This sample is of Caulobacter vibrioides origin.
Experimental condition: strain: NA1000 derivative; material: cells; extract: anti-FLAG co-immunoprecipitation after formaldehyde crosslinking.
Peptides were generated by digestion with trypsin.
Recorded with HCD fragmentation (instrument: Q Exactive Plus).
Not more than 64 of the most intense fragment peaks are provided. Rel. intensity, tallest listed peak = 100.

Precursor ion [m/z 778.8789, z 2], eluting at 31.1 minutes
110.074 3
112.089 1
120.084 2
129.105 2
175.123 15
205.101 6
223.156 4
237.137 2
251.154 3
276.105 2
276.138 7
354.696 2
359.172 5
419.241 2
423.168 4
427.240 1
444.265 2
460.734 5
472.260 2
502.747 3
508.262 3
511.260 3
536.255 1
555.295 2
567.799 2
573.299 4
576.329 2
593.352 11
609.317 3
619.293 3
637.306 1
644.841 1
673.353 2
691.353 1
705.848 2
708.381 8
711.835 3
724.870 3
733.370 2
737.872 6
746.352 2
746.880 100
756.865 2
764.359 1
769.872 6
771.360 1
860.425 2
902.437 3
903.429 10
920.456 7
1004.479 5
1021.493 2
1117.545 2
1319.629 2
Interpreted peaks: 120.08 (imm(F)), 205.10 (b2+), 276.14 (b3+), 359.17 (b4-CH4SO+), 419.24 (internal YVR), 423.17 (b4+), 460.73 (y7++), 472.26 (b5-CH4SO+), 502.75 (y8-NH3++), 508.26 (a5+), 511.26 (y8++), 536.26 (b5+), 567.80 (y9++), 576.33 (y4-NH3+), 593.35 (y4+), 619.29 (b6-H2O+), 637.31 (b6+), 691.35 (y5-NH3+), 708.38 (y5+), 746.35 (internal PDDYVR), 746.88 (parent-CH4SO++), 769.87 (parent-H2O++), 902.44 (y7-H2O+), 903.43 (y7-NH3+), 920.46 (y7+), 1004.48 (y8-NH3+), 1021.49 (y8+), 1117.55 (y9-NH3+)
Putative peptide: FGAM(+15.99)LTPDDYVRR (confidence 99%)
Calculated monoisotopic mass: 1555.7453 Da | Precursor mass error: -1.3 ppm | Share of listed intensity explained: 74% | Bonds covered: 7 of 12 | Protein match: Soluble lytic murein transglycosylase SdpA (sdpA, A0A0H3C7P1) | Organism: Caulobacter vibrioides | Neutral mass: 1555.743 Da